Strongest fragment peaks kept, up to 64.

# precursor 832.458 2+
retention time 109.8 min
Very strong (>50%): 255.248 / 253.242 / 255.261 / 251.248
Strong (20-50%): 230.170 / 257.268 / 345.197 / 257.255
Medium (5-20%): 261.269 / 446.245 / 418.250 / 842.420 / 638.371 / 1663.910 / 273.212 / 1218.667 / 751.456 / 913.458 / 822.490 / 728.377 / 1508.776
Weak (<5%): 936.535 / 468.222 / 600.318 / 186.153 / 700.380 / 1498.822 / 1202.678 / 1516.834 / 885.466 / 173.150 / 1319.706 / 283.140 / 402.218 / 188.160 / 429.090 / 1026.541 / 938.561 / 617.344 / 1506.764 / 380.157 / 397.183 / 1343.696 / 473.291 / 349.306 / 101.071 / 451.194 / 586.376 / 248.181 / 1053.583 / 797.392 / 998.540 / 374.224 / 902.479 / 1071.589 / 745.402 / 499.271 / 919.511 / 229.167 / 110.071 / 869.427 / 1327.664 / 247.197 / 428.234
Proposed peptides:
1) [TMT6plex]-DTPGQNALK[TMT6plex]DF	firm
Modifications: a TMT 6/10/11-plex tag on the N-terminus and a TMT 6/10/11-plex tag on K9
Molecular formula: C68[13C]8H120N16[15N]2O23
Monoisotopic mass: 1662.8983 Da
Source protein: Glutathione S-transferase rho (A0A3Q2E7J5)
Observed mass: 1662.901 Da
Peak labels:
y3	638.37
y4	751.46
y5	822.49
y6	936.54
y9	1218.67
y10	1319.71
b1	345.20
b2	446.25
b4	600.32
b5	728.38
b6	842.42
b7	913.46
b8	1026.54
b10	1498.82
y6-17	919.51
b2-18	428.23
a2	418.25
a5	700.38
a7	885.47
a8	998.54
prec	1663.91
int. PGQ	283.14
int. PGQN	397.18
int. PGQNA	468.22
int. LK[TMT6plex]D	586.38
immonium Q	101.07
whole tag	230.17

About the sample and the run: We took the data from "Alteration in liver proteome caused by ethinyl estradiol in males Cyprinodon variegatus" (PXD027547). Source organism: Cyprinodon variegatus. Sample conditions: run type: fraction series; material: liver; sex: male; TMT mix: 5 ethinyl estradiol 100 ng/L pools and 5 solvent control (DMSO) pools; time: 7 days exposure. The protein sample was treated with trypsin for digestion. Source instrument: LTQ Orbitrap Elite.